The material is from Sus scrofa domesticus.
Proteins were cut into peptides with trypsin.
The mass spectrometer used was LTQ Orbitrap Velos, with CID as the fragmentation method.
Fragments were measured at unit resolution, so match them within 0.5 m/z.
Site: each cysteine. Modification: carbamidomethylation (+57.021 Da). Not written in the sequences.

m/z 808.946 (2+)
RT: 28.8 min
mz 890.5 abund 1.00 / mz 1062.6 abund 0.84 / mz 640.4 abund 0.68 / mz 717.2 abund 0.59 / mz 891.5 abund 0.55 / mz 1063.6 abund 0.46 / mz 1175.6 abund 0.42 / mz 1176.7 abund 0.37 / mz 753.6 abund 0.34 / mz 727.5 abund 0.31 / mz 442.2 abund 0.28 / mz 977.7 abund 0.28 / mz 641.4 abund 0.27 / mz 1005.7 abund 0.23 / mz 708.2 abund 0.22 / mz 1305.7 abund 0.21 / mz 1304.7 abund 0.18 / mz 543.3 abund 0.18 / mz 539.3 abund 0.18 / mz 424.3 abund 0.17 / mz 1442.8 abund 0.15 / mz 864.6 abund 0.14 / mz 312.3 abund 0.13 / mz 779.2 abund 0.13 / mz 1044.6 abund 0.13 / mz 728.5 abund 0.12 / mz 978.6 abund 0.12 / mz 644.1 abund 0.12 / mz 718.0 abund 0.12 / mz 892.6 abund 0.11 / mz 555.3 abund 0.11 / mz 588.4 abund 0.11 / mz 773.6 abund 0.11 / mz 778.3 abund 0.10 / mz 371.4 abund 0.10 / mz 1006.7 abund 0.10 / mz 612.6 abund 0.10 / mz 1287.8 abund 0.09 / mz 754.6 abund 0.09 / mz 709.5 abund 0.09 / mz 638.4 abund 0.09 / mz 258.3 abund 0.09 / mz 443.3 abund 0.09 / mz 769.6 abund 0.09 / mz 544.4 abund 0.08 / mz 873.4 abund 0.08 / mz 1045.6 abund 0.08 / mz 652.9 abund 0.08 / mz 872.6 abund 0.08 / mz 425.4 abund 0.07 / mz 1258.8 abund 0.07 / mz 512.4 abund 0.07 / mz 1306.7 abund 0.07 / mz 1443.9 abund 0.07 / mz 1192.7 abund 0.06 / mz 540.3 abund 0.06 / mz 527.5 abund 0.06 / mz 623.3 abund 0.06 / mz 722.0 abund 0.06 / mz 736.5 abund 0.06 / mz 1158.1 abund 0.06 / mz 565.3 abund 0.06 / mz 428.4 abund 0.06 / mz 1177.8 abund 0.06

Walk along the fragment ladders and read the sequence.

The precursor's neutral mass is 1615.877 Da, given m/z 808.946 and charge 2+.

y series from the C-terminal end, starting value H2O + H+ (19.018):
y2 312.3: +293.3 = a mass that would fit H + R
y4 539.3: +227.0 = a mass that would fit A + R, or K/Q + V, or L/I + N
y5 640.4: +101.1 = T
y6 753.6: +113.2 = L/I
y7 890.5: +136.9 = H
y8 1005.7: +115.2 = D
y9 1062.6: +56.9 = G
y10 1175.6: +113.0 = L/I
y11 1304.7: +129.1 = E
Remaining mass between the last y ion and MH+: 312.2 = possibly R + R

b fragments, read from the N-terminus, starting with one proton (1.007):
b? 442.2: +441.2 = a gap of unknown composition
b? 555.3: +113.1 = L/I
b? 612.6: +57.3 = G
b? 727.5: +114.9 = D
b? 864.6: +137.1 = H
b? 977.7: +113.1 = L/I
b? 1192.7: +215.0 = a mass that would fit K/Q + S, or N + T
b? 1305.7: +113.0 = L/I
b? 1442.8: +137.1 = H
Difference between MH+ less water and the last b ion: 156.1 = R

Between the cleavages of b 1192.7 and y 539.3, by the precursor mass: 114.1 = N

Combined: [312.2 Da]ELGDHLTNLHR. These steps give only the mass of each gap. L is written for L/I.

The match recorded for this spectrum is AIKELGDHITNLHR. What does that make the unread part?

- AIK: calculated 312.216, observed 312.2
Peptide mass: 1615.879 Da (calculated).

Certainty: 0.99
Assigned peaks: [(312.3, "y2"), (539.3, "y4"), (640.4, "y5"), (753.6, "y6"), (890.5, "y7"), (1005.7, "y8"), (1062.6, "y9"), (1175.6, "y10"), (588.4, "y10^2"), (1304.7, "y11"), (652.9, "y11^2"), (717.2, "y12^2"), (773.6, "y13^2"), (442.2, "b4"), (555.3, "b5"), (612.6, "b6"), (727.5, "b7"), (864.6, "b8"), (977.7, "b9"), (1192.7, "b11"), (1305.7, "b12"), (1442.8, "b13"), (722.0, "b13^2"), (623.3, "y5-NH3"), (736.5, "y6-NH3"), (872.6, "y7-H2O"), (873.4, "y7-NH3"), (1044.6, "y9-H2O"), (424.3, "b4-H2O"), (1287.8, "b12-H2O"), (527.5, "a5"), (443.3, "b4 iso1"), (540.3, "y4 iso1"), (641.4, "y5 iso1"), (728.5, "b7 iso1"), (754.6, "y6 iso1"), (891.5, "y7 iso1"), (978.6, "b9 iso1"), (1006.7, "y8 iso1"), (1063.6, "y9 iso1"), (1176.7, "y10 iso1"), (1306.7, "b12 iso1"), (1443.9, "b13 iso1")]